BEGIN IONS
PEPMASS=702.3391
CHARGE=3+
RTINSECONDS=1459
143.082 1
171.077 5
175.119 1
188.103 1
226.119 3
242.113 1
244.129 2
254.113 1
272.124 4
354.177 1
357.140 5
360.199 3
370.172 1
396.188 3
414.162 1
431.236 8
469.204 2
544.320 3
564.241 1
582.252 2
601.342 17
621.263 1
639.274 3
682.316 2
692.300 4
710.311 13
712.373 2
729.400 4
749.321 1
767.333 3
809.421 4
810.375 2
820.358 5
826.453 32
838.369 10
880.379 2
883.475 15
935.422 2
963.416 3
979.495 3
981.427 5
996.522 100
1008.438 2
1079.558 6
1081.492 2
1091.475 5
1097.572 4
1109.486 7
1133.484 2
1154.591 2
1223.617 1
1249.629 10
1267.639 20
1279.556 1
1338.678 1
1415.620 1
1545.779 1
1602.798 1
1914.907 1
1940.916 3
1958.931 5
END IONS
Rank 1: GAP[Oxidation]GADGPAGAP[Oxidation]GTP[Oxidation]GPQGIAGQR
Est. probability: 0.30
Runners-up: GAPGADGP[Oxidation]AGAP[Oxidation]GTP[Oxidation]GPQGIAGQR, 0.25; anything else, 0.45
These differ only in where the modification sits.
Observed mass: 2103.995 Da
Annotated peaks under the best match:
175.119 y(1)+ +R
360.199 y(3)+ +GQ
431.236 y(4)+ +A
544.320 y(5)+ +I
601.342 y(6)+ +G
729.400 y(7)+ +Q
826.453 y(8)+ +P
883.475 y(9)+ +G
996.522 y(10)+ +P[Oxidation]
1097.572 y(11)+ +T
1154.591 y(12)+ +G
1267.639 y(13)+ +P[Oxidation]
1338.678 y(14)+ +A
242.113 b(3)+ +GAP[Oxidation]
370.172 b(5)+ +GA
639.274 b(8)+ +DGP
710.311 b(9)+ +A
767.333 b(10)+ +G
838.369 b(11)+ +A
1008.438 b(13)+ +P[Oxidation]G
1109.486 b(14)+ +T
1279.556 b(16)+ +P[Oxidation]G
712.373 y(7)-NH3+
809.421 y(8)-NH3+
979.495 y(10)-NH3+
1079.558 y(11)-H2O+
1249.629 y(13)-H2O+
1545.779 y(17)-H2O+
1602.798 y(18)-H2O+
1958.931 y(22)-H2O+
621.263 b(8)-H2O+
692.300 b(9)-H2O+
749.321 b(10)-H2O+
820.358 b(11)-H2O+
1091.475 b(14)-H2O+
682.316 a(9)+
810.375 a(11)+
1081.492 a(14)+
143.082 internal-P[Oxidation]G-CO
171.077 internal-P[Oxidation]G
226.119 internal-PQ
254.113 internal-P[Oxidation]GT-H2O
272.124 internal-P[Oxidation]GT
357.140 internal-P[Oxidation]GAD
396.188 internal-P[Oxidation]GPQ
414.162 internal-P[Oxidation]GADG

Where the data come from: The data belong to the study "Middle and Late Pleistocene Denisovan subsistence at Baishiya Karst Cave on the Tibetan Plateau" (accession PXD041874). Sample details: material: bone; setting: modern reference specimen. Proteolytic enzyme: trypsin. Source instrument: Orbitrap Exploris 480.